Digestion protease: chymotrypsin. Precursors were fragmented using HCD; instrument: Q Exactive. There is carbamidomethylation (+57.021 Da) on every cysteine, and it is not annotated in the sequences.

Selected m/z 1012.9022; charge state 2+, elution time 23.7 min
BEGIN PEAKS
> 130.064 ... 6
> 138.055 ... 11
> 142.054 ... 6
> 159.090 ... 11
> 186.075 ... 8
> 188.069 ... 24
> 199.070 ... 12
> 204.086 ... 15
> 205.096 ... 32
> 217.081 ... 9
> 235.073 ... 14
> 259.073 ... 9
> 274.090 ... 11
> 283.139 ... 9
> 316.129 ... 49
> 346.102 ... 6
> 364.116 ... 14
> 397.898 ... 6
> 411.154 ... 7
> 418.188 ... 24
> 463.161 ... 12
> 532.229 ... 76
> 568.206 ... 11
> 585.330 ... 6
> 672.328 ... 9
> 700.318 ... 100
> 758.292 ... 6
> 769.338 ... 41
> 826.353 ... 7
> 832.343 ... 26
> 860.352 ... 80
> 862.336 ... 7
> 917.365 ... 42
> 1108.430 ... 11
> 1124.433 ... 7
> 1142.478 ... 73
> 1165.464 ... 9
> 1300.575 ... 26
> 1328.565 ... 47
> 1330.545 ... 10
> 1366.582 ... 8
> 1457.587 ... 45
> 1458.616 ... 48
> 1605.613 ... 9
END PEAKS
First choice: TCRNPACGPQWEM(ox)SEW
Est. probability: 0.99
Lower-ranked matches: none close
PTMs: oxidation on M13; Chemical formula: C84H121N25O28S3; Calculated monoisotopic mass: 2023.7975 Da; Precursor error: -3.8 ppm; Protein's organism: Mus musculus; Peptide ends: one end was not made by the enzyme; Order not fixed by the main ion series: T1-R3, P5-A6, P9-Q10, M13-E15
Assignments: 205.096 = y1 | 568.206 = y4 | 1108.430 = y8 | 1165.464 = y9 | 418.188 = b3 | 532.229 = b4 | 700.318 = b6 | 860.352 = b7 | 917.365 = b8 | 1142.478 = b10 | 1328.565 = b11 | 1457.587 = b12 | 316.129 = y2-H2O | 672.328 = a6 | 199.070 = internal SE-H2O | 217.081 = internal SE | 235.073 = internal M(ox)S | 283.139 = internal NPA | 364.116 = internal EM(ox)S | 463.161 = internal WEM(ox) | 159.090 = imm. W